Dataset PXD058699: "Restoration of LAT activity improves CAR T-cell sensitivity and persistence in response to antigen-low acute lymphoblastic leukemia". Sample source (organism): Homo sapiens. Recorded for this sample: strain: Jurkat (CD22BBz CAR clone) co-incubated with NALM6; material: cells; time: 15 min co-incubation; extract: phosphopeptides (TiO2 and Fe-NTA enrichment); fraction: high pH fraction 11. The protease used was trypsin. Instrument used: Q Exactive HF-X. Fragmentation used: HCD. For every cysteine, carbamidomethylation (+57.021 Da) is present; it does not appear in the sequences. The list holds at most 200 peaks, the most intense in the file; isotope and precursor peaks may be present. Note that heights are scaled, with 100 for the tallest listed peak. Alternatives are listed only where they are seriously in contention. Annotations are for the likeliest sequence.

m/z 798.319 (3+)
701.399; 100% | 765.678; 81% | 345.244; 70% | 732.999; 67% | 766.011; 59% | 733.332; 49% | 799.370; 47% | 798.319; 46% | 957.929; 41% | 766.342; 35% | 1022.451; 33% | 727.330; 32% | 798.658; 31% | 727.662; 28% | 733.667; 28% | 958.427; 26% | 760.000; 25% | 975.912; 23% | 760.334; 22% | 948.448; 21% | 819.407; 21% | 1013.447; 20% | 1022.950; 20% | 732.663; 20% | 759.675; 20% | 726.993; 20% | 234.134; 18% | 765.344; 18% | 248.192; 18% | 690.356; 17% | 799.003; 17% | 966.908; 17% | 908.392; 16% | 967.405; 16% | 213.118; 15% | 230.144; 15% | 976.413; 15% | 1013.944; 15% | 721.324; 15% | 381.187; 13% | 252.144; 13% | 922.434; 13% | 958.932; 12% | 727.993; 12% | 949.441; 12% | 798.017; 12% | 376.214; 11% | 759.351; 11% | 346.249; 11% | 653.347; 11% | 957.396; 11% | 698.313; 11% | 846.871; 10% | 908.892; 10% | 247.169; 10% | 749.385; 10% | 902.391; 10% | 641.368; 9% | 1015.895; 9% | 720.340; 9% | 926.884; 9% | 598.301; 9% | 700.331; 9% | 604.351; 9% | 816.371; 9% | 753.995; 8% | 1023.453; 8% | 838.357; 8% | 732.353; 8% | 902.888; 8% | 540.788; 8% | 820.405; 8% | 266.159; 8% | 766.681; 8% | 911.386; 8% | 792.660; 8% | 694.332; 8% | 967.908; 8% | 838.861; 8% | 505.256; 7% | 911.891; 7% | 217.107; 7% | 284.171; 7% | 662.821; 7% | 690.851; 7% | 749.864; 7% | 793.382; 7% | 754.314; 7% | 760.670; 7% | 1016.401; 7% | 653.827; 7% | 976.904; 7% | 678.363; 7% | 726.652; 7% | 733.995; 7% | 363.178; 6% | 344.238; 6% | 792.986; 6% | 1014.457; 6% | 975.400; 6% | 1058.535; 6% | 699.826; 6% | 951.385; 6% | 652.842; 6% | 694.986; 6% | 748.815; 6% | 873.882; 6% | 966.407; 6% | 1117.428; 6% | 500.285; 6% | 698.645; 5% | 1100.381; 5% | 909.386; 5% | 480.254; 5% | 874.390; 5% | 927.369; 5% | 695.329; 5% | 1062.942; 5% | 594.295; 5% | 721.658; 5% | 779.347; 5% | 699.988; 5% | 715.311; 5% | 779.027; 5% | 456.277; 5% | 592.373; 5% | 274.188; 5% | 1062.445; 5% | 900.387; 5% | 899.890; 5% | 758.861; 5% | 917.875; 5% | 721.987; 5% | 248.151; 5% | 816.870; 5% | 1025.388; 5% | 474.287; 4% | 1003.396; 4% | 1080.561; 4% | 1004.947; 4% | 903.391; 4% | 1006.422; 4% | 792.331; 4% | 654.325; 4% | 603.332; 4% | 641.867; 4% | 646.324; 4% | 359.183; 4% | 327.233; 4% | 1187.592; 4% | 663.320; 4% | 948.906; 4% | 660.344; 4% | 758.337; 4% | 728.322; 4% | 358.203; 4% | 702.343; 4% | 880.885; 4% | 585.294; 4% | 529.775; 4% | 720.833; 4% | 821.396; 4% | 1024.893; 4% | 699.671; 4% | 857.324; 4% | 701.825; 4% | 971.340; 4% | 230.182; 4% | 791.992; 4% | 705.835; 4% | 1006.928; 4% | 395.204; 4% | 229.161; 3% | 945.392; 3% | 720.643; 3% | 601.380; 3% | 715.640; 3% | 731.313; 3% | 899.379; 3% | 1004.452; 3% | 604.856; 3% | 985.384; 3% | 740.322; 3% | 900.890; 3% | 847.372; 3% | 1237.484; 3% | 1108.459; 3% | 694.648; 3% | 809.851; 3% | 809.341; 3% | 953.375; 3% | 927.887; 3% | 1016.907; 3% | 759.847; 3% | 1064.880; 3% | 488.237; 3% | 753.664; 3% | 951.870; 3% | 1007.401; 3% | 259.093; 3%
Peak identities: 248.192 = y2 +PK[+4.0251]; 345.244 = y3 +P; 474.287 = y4 +E; 603.332 = y5 +E; 819.407 = y7 +SE; 948.448 = y8 +E; 1080.561 = y9 +K[+4.0251]; 540.788 = y9++; 598.301 = y10++ +D; 662.821 = y11++ +E; 720.340 = y12++ +D; 247.169 = b2 +NK[+4.0251]; 376.214 = b3 +E; 505.256 = b4 +E; 230.182 = y2-H2O; 327.233 = y3-H2O; 456.277 = y4-H2O; 653.827 = y11-H2O++; 1024.893 = y17-H3PO4++; 229.161 = b2-H2O; 230.144 = b2-NH3; 358.203 = b3-H2O; 359.183 = b3-NH3; 488.237 = b4-NH3; 971.340 = b8-H3PO4; 1100.381 = b9-H3PO4; 1064.880 = b17-NH3++; 798.319 = prec+++; 346.249 = y3 isotope; 654.325 = y11-H2O++ isotope; 663.320 = y11++ isotope; 798.658 = prec+++ isotope; 820.405 = y7 isotope; 1025.388 = y17-H3PO4++ isotope
Proposed sequence: NK[+4.0251]EES[+79.9663]S[+79.9663]DDEDK[+4.0251]ESEEEPPK[+4.0251] (99%)
Modifications: a SILAC label on K2, phosphorylation on S5, phosphorylation on S6, a SILAC label on K11 and a SILAC label on K19; Matched intensity: 18%; Organism: Homo sapiens; Precursor neutral mass: 2391.935 Da; Order not shown by the fragments: N1-K2, S5-D7, S13-E14, P18-K19